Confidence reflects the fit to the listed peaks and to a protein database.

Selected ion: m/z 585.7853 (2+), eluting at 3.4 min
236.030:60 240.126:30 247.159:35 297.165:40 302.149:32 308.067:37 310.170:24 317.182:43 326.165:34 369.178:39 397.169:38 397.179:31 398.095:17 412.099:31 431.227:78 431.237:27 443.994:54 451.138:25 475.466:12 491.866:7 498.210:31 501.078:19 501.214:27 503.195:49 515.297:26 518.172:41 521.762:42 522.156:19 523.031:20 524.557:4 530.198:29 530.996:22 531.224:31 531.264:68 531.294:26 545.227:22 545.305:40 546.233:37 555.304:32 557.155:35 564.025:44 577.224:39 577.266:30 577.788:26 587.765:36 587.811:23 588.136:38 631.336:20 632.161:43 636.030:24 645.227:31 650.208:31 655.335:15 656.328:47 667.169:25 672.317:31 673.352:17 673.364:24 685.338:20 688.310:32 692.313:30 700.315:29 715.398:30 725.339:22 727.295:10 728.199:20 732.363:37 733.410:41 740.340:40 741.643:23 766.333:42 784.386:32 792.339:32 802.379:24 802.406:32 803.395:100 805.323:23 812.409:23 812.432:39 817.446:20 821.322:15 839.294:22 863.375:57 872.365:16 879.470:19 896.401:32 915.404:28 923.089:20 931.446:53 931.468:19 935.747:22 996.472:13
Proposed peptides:
- (pyro)-QKEEELQGAR: 90%
PTMs: cyclisation to pyroglutamate on the N-terminus
Precursor error: -9.9 ppm
Explained intensity: 12%
Bond coverage: 5 of 9
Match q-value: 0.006
Neutral mass: 1169.556 Da
Explained peaks: 931.446: y8 | 656.328: y6-17 | 521.762: y9-17^2+ | 740.340: b6 | 369.178: b3 | 802.406: y7 | 784.386: y7-18 | 431.237: y4 | 673.364: y6 | 996.472: b9

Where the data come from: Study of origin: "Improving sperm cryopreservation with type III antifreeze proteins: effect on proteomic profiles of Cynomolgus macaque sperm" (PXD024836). Protein digestion was performed with trypsin. Data were collected on timsTOF Pro.